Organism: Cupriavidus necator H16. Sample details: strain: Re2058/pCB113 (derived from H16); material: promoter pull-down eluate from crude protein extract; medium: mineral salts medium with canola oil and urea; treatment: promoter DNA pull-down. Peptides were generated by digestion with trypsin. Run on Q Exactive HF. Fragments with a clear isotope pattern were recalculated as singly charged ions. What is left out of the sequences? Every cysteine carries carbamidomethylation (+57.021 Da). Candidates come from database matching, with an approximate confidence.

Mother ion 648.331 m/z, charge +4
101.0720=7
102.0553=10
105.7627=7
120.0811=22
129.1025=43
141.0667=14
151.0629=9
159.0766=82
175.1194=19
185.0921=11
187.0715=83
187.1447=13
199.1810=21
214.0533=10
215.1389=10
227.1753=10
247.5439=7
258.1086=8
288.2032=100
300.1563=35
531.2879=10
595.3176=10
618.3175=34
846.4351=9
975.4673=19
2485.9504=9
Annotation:
101.07: imm Q
102.06: imm E
159.08: a2
175.12: y1
187.07: b2
187.14: int(LT-CO)
199.18: int(LL-CO)
215.14: int(LT)
227.18: int(LL)
288.20: y2
300.16: b3
531.29: y4
618.32: y5
846.44: y7
975.47: y8
Possible identities: {"DALLTM[Oxidation]ELAREEKVEEVSQDLR": 0.90}
PTMs: oxidation on M6
Explained intensity: 75%
Protein match: Transcription termination/antitermination protein NusA (nusA, Q0K9B8)
Residues: 414-435
Measured neutral mass: 2589.295 Da